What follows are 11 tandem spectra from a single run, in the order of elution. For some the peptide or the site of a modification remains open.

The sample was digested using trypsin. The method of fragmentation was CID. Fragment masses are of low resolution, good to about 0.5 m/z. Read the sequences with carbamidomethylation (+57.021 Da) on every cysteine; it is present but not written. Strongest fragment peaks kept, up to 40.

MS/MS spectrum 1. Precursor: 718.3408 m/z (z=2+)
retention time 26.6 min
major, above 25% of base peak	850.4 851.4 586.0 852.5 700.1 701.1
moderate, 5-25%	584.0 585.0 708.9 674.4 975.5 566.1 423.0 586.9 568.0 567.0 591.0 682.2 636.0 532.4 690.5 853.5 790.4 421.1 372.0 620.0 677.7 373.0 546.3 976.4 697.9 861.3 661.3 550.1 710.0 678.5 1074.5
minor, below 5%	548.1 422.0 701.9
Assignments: 546.3 [a6], 661.3 [y6], 674.4 [y13^2], 708.9 [parent-H2O^2], 790.4 [y7], 861.3 [y8], 975.5 [y9], 976.4 [y9 13C]
Match: SSGEVNAENDVVSK with an M+1 precursor
Confidence in the match: 0.90

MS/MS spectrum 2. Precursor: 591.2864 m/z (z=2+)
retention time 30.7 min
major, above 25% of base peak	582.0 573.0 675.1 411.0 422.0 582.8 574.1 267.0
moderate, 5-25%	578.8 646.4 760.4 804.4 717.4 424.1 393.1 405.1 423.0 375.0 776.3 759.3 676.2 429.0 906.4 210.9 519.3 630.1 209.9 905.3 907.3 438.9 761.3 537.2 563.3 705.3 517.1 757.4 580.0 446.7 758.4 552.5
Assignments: 405.1 [y3], 517.1 [b6-H2O], 582.0 [parent-H2O^2], 646.4 [y5], 717.4 [y6], 759.3 [b8-NH3], 776.3 [b8], 804.4 [y7], 905.3 [y8]
Match: SGMTSALQTER with an M+1 precursor
Confidence in the match: 0.95

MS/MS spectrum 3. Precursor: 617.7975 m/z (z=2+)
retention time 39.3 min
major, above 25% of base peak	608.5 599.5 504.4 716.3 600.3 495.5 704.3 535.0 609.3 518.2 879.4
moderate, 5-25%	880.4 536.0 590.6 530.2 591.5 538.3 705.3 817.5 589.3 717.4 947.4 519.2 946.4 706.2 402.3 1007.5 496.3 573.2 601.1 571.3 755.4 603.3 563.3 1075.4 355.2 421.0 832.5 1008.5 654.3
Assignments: 518.2 [y4], 530.2 [b5], 538.3 [y9^2], 571.3 [y5-H2O], 589.3 [y5], 608.5 [parent-H2O^2], 704.3 [y6], 705.3 [y6 13C], 716.3 [b7], 717.4 [b7 13C], 817.5 [y7], 946.4 [y8], 1075.4 [y9]
Match: SAEELDAELEK with an M+1 precursor
Confidence in the match: 0.99

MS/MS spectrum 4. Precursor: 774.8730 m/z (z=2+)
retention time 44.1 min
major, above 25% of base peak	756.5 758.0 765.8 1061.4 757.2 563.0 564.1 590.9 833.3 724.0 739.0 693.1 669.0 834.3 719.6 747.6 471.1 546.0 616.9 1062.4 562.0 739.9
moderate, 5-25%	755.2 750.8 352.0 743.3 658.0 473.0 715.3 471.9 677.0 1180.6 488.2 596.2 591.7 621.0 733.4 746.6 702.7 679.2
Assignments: 488.2 [b5], 715.3 [b7], 719.6 [y6], 724.0 [y13^2], 765.8 [parent-H2O^2], 833.3 [y7]
Match: TPSTTNINAADWEK with an M+1 precursor
Confidence in the match: 0.45

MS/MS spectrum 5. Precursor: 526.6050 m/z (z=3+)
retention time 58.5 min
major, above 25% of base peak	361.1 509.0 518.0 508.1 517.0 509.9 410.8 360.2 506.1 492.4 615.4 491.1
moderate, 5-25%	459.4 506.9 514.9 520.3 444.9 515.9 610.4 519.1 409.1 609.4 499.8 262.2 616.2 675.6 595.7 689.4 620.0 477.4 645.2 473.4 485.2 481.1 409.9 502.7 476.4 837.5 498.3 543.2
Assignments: 360.2 [y3], 409.1 [y7^2], 444.9 [y8^2], 459.4 [y4], 518.0 [y9^2], 609.4 [b11^2 or y11-H2O^2], 645.2 [b12^2], 689.4 [b6]
Match: LLDTVFADQDVANR with an M+1 precursor
Confidence in the match: 0.70

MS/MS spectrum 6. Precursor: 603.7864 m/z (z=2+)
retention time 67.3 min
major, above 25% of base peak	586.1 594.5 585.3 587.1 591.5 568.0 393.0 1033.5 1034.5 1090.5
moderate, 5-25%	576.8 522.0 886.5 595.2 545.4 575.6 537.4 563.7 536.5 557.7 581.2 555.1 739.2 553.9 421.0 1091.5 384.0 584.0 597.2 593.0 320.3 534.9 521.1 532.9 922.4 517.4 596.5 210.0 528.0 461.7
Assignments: 320.3 [y3], 384.0 [b3], 517.4 [b8^2], 594.5 [parent-H2O^2], 596.5 [y5], 739.2 [b6], 886.5 [b7], 1033.5 [b8], 1090.5 [b9], 1091.5 [b9 13C]
Match: FHVPEEFFGP with an M+1 precursor
Confidence in the match: 0.99

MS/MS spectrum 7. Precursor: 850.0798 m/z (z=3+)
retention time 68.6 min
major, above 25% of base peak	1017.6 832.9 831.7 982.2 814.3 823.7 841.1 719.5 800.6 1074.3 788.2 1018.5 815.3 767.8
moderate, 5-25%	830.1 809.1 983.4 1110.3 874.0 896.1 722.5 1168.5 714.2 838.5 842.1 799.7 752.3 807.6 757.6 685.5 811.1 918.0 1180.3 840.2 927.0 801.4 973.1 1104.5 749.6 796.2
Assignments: 722.5 [y14^2], 788.2 [y15^2], 809.1 [b17^2], 823.7 [y16^2], 874.0 [y17^2], 982.2 [y19^2], 1017.6 [y20^2], 1074.3 [y21^2], 1104.5 [b11]
Match: AEEALAESTAMGAANQALKDELDAK with an M+1 precursor
Confidence in the match: 0.90

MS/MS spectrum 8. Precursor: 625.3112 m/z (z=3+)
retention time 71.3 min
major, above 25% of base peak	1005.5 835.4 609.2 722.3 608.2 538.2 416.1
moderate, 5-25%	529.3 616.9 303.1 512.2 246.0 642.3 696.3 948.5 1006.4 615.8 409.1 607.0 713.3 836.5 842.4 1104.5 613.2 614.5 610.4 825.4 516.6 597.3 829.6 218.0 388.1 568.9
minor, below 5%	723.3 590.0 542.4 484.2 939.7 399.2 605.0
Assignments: 512.2 [b10^2], 597.3 [b12-H2O^2], 613.2 [y12^2], 1005.5 [b10-H2O], 1006.4 [b10-H2O 13C]
Match: AISTYLSSSLSTSESPSR with an M+1 precursor
Confidence in the match: 0.45

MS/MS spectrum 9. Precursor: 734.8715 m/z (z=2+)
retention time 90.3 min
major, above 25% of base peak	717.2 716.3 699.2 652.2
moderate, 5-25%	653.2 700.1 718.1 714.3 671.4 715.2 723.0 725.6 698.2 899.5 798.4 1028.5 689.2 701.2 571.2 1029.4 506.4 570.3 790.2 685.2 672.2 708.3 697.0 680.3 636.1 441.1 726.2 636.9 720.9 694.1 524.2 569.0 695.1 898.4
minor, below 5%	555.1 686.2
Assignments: 441.1 [y3], 570.3 [y4], 571.2 [b5], 671.4 [y5], 672.2 [y5 13C], 798.4 [b7], 898.4 [y7], 899.5 [b8], 1028.5 [b9], 1029.4 [b9 13C]
Match: SEILQNLTEFQF
Confidence in the match: 0.55

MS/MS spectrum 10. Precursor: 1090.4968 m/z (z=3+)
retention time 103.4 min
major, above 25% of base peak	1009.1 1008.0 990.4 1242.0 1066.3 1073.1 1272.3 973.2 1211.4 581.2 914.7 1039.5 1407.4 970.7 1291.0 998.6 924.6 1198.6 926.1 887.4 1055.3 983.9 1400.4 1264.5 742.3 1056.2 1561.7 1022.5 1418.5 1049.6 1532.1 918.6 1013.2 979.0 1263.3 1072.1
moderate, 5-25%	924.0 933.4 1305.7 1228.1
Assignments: 581.2 [y4], 926.1 [y15^2], 990.4 [y7], 1263.3 [b23^2], 1418.5 [b13], 1561.7 [b27^2]
Match: SAGLEIDDIDLFELNEAFASQFVYCCNK with an M+1 precursor
Confidence in the match: 0.30

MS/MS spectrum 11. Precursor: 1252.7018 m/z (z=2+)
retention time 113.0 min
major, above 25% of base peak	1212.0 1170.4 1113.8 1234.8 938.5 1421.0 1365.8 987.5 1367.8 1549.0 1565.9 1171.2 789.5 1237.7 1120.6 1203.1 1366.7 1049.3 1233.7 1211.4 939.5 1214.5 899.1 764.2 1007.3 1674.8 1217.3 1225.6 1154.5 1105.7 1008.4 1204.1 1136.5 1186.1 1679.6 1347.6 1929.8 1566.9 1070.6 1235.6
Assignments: 789.5 [y7], 938.5 [b9], 939.5 [b9 13C], 1136.5 [y10], 1237.7 [y11], 1365.8 [y12], 1366.7 [y12 13C], 1367.8 [b13], 1565.9 [y14], 1566.9 [y14 13C]
Match: AIEVLVELASLQTSFLTLDEAIK with an M+1 precursor
Confidence in the match: 0.75
Could also be: AVELLVELASLQTSFLTLDEAIK with an M+1 precursor (prob. 0.15)
More than one peptide fits the precursor and some of the fragments.